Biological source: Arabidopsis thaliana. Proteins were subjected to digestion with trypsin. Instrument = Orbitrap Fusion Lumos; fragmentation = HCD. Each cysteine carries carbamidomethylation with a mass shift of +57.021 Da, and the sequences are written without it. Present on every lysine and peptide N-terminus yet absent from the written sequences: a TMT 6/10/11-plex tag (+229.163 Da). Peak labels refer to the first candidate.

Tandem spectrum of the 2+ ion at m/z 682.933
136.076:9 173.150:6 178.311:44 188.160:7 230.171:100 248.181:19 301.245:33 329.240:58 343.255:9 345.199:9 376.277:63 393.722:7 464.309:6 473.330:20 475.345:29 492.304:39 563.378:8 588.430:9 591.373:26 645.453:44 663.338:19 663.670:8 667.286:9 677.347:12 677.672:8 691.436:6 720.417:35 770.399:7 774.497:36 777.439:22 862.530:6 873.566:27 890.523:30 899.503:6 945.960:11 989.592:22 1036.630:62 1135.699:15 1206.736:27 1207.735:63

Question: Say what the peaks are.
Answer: 376.277 = y1, 475.345 = y2, 588.430 = y3, 645.453 = y4, 774.497 = y5, 873.566 = y6, 1036.630 = y7, 329.240 = b1, 492.304 = b2, 591.373 = b3, 720.417 = b4, 777.439 = b5, 890.523 = b6, 989.592 = b7, 301.245 = a1, 464.309 = a2, 563.378 = a3, 862.530 = a6, 136.076 = immonium Y, 230.171 = cleaved tag

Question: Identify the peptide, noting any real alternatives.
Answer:
- VYVEGLVK (99%)

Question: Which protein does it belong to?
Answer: Calmodulin-binding protein 60 B (CBP60B, Q9FKL6), residues 367 to 374 (not unique: other genes encoding it, 2).

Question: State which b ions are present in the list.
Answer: b1, b2, b3, b4, b5, b6 and b7.

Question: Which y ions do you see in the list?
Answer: y1, y2, y3, y4, y5, y6 and y7.

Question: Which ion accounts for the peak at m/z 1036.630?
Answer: Ion y7 is the peak at m/z 1036.630: the last 7 residues (YVEGLVK), charge 1+.